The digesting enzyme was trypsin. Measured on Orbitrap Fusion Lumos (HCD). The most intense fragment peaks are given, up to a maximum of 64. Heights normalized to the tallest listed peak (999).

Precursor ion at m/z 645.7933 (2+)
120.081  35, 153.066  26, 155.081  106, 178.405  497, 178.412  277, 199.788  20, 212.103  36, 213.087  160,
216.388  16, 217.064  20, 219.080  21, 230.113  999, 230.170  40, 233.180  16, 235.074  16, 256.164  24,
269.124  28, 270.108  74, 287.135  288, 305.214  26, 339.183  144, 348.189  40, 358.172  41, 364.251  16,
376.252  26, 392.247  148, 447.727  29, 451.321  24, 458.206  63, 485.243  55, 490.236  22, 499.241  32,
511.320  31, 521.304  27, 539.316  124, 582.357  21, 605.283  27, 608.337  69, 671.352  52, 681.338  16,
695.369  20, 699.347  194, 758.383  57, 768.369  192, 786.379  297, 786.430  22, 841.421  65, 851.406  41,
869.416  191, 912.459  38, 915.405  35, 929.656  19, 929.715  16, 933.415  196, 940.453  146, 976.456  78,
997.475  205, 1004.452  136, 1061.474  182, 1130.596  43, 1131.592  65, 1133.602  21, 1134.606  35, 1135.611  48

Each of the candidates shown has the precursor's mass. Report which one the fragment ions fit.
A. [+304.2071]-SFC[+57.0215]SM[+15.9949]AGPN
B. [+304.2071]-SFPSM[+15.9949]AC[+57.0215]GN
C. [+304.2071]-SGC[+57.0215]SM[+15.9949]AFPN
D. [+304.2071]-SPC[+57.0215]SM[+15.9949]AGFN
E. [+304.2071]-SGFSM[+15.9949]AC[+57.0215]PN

Candidate A: [+304.2071]-SFC[+57.0215]SM[+15.9949]AGPN.

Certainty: 0.99
Fragment matches:
imm. F	120.081
internal-GP	155.081
y2-H2O	212.103
y2-NH3	213.087
internal-SM[+15.9949]-H2O	217.064
internal-M[+15.9949]A	219.080
y2	230.113
internal-SM[+15.9949]	235.074
y3-H2O	269.124
y3-NH3	270.108
y3	287.135
cleaved tag	305.214
y4	358.172
a1	364.251
b1	392.247
a2	511.320
b2-H2O	521.304
b2	539.316
a3	671.352
b3-H2O	681.338
b3	699.347
a4	758.383
b4-H2O	768.369
b4	786.379
b5-CH4SO	869.416
b5-H2O	915.405
b5	933.415
b6-CH4SO	940.453
a6	976.456
b7-CH4SO	997.475
b6	1004.452
b7	1061.474